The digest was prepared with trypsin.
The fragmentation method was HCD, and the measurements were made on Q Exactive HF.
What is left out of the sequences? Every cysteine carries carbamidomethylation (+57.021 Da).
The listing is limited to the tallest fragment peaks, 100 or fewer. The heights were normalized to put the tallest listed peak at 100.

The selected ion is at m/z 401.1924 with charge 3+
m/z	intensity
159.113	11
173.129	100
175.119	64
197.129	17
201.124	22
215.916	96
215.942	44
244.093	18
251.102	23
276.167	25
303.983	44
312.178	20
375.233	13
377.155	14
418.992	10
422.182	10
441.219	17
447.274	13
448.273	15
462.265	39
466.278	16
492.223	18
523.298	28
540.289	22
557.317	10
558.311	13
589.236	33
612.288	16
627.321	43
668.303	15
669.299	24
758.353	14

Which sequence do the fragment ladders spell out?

The precursor, m/z 401.1924 with charge state 3+, has neutral mass 1200.555 Da.

Series: y; read from: C-terminus; start: water plus a proton (19.018):
y1 175.119: +156.101 = R
y2 312.178: +137.059 = H
y3 441.219: +129.041 = E
y4 540.289: +99.070 = V
y5 627.321: +87.032 = S
y6 758.353: +131.032 = M
Difference between MH+ and the last y ion: 443.21 = an unread stretch

Combined: <443.21>MSVEHR. These steps give only the mass of each gap.

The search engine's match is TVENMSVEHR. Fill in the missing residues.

443.21 Da is TVEN, whose residues add up to 443.202.
Its calculated mass is 1200.556 Da, and the precursor gives 1200.555.

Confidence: 99%
Assignments: a2 at 173.129 | y1 at 175.119 | b2 at 201.124 | y2 at 312.178 | y3 at 441.219 | y8-H2O 2+ at 492.223 | y4 at 540.289 | y5 at 627.321 | y6 at 758.353